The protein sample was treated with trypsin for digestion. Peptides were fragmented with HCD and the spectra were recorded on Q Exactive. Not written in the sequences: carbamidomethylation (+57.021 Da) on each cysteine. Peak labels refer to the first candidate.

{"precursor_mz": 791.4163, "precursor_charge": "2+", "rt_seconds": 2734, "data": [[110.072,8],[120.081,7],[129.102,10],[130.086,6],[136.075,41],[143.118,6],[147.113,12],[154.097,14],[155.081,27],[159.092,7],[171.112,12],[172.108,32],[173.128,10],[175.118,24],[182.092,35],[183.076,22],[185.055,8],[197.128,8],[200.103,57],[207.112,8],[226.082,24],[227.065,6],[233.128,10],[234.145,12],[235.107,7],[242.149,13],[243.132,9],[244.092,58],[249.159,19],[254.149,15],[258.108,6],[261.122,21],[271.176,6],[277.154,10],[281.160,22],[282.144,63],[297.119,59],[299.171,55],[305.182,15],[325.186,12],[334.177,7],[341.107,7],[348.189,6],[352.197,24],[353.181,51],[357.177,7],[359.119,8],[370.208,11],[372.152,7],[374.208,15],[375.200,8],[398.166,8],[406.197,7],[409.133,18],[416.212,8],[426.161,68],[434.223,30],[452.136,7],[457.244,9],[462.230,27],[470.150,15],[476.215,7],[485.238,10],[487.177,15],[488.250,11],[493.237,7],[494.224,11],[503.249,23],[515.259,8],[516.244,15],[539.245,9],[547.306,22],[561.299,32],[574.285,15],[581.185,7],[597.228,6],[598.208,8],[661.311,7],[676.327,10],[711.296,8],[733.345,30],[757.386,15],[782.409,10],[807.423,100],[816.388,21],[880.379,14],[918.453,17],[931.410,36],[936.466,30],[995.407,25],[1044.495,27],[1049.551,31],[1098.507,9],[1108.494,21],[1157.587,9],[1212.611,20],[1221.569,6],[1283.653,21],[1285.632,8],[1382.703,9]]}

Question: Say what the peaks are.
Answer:
| m/z | ion |
|---|---|
| 129.10 | y1-H2O+ |
| 130.09 | y1-NH3+ |
| 136.08 | immonium Y |
| 143.12 | AV-CO internal |
| 147.11 | y1+ |
| 171.11 | AV internal |
| 172.11 | a2+ |
| 182.09 | b2-H2O+ |
| 183.08 | b2-NH3+ |
| 200.10 | b2+ |
| 207.11 | AY-CO internal |
| 233.13 | PY-CO internal |
| 234.15 | y2+ |
| 235.11 | AY internal |
| 242.15 | AVA internal |
| 243.13 | LE internal |
| 249.16 | YL-CO internal |
| 261.12 | PY internal |
| 271.18 | a3+ |
| 277.15 | YL internal |
| 281.16 | b3-H2O+ |
| 282.14 | b3-NH3+ |
| 299.17 | b3+ |
| 305.18 | y3+ |
| 334.18 | VAY internal |
| 348.19 | AYL internal |
| 352.20 | b4-H2O+ |
| 353.18 | b4-NH3+ |
| 370.21 | b4+ |
| 374.21 | PYI internal |
| 406.20 | YLE internal |
| 416.21 | y4-H2O+ |
| 434.22 | y4+ |
| 503.25 | YLEP internal |
| 515.26 | b5-H2O+ |
| 516.24 | b5-NH3+ |
| 547.31 | y5+ |
| 574.29 | PYIEA internal |
| 757.39 | b7-H2O+ |
| 782.41 | precursor-H2O++ |
| 807.42 | y7+ |
| 918.45 | y8-H2O+ |
| 936.47 | y8+ |
| 1049.55 | y9+ |
| 1212.61 | y10+ |
| 1283.65 | y11+ |

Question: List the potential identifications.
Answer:
1. QAVAYLEPYIEASK | 99%

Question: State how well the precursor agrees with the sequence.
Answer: Computed m/z 791.4116, giving +6.0 ppm error.

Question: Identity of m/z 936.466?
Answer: What appears at m/z 936.466 is y8+, namely the last 8 residues (EPYIEASK), charge 1+.

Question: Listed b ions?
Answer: b2, b3 and b4.